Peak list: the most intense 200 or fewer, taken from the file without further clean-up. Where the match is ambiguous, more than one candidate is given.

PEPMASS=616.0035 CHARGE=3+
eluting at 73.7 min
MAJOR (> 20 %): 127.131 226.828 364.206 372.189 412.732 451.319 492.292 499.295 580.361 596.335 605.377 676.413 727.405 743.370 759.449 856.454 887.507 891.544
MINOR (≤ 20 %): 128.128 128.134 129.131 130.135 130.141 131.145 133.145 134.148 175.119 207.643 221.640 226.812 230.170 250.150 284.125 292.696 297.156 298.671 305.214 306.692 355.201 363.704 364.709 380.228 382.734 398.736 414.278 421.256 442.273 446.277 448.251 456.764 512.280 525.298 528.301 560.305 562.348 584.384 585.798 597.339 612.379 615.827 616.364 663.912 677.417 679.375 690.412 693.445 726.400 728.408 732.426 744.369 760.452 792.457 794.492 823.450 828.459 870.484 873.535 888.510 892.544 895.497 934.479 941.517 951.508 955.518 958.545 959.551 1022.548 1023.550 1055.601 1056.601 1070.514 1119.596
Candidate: [TMTpro]-HGLDPAQM[Oxidation]ALAFVR
Confidence: firm
Mods: a TMTpro tag on the N-terminus and oxidation on M8 | Theoretical neutral mass: 1844.9892 Da | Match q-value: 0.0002 | Order not fixed by the main ion series: F12-V13
Identified fragments: b4^2 364.21; b4 727.41; y6 676.41; y8-CH4SO 887.51; y7-CH4SO 759.45; y4 492.29; b2 499.30; tag reporter 127.13; b5^2 412.73; y5 605.38; y10-CH4SO 1055.60; b1 442.27; tag reporter 129.13; tag reporter 130.14; b2^2 250.15; tag reporter 128.13; b3 612.38; y7 823.45; b7^2 512.28; tag reporter 134.15; b1^2 221.64; tag reporter 128.13; tag reporter 130.14; tag reporter 133.15; PAQ internal 297.16; y9-CH4SO 958.55; b6^2 448.25; y8 951.51; y1 175.12; cleaved tag 305.21; y8-CH4SO M+1 888.51; y10-CH4SO M+1 1056.60; b8^2 585.80; y3 421.26; b3^2 306.69; b6 895.50; y7-CH4SO M+1 760.45; b4^2 M+1 364.71; b4 M+1 728.41; tag reporter 131.15; a1 414.28; y6 M+1 677.42; y9 1022.55; a3 584.38; y10 1119.60; y9-CH4SO M+1 959.55; y10-CH4SO^2 528.30; DPA internal 284.13; b4-H2O^2 355.20; y10^2 560.31; y9 M+1 1023.55; y8-NH3 934.48
Probably mixed in: [TMTpro]-GYAM[Oxidation]IVPTLEK[TMTpro], charge 3, m/z 616.03; its peaks: y1 451.32; b2 525.30; y2 580.36; b3 596.34; y3 693.45; b4 743.37; y4 794.49; b5 856.45; y5 891.54; b6 955.52

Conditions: The digest was prepared with trypsin. Run on Orbitrap Fusion Lumos.